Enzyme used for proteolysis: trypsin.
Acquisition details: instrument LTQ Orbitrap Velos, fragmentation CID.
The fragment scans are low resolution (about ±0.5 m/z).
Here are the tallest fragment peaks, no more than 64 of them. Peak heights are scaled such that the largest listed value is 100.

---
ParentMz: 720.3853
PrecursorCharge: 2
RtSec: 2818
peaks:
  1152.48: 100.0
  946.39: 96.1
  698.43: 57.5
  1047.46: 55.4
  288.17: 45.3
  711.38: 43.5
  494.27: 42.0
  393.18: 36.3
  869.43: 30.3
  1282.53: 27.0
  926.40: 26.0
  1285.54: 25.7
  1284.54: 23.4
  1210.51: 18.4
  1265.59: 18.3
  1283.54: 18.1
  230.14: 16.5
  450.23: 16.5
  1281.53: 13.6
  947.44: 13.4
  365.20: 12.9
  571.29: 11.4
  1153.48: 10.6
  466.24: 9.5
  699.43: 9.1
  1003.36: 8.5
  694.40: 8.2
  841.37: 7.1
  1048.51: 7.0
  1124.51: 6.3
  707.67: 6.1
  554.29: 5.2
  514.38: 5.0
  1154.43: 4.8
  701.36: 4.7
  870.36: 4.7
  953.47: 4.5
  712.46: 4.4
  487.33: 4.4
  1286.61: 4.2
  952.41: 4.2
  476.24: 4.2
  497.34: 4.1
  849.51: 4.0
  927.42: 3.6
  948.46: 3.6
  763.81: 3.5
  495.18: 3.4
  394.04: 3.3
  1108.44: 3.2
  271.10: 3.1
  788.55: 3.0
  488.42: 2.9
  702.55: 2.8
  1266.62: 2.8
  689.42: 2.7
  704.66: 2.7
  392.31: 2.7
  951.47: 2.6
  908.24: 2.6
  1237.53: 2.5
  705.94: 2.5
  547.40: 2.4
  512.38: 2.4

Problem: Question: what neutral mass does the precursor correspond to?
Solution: (m/z − 1.00728) × 2 = 1438.756 Da.

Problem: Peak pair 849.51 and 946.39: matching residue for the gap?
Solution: Observed difference: 96.88. Matching residue: proline (P). Residue mass: 97.05.

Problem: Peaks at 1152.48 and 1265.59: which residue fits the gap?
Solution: Peak-to-peak difference 113.11; matches leucine or isoleucine (L/I), residue mass 113.08.

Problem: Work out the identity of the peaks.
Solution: y2-NH3 (271.10) | y2 (288.17) | a1 (365.20) | b1 (393.18) | b1 isotope (394.04) | a2 (466.24) | b2-H2O (476.24) | b2 (494.27) | b2 isotope (495.18) | y4 (514.38) | y5-NH3 (554.29) | y5 (571.29) | a4 (694.40) | y6-NH3 (701.36) | prec-H2O 2+ (711.38) | a5 (841.37) | y7 (849.51) | b5 (869.43) | b5 isotope (870.36) | b6 (926.40) | b6 isotope (927.42) | y8 (946.39) | y8 isotope (947.44) | y9 (1047.46) | y9 isotope (1048.51) | a8 (1124.51) | b8 (1152.48) | b8 isotope (1153.48) | b9 (1265.59) | b9 isotope (1266.62)

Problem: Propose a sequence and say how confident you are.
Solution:
1. (tmt)-YTPMFGPEIR (99%)

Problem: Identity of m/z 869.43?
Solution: That's b5 at m/z 869.43, in other words the first 5 residues (YTPMF), charge 1+.

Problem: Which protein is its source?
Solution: Sphingomyelin phosphodiesterase 4 (Smpd4, Q6ZPR5), residues 538 to 547.

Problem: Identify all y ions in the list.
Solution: y2, y4, y5, y7, y8 and y9.

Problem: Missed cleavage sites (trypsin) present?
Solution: None were missed.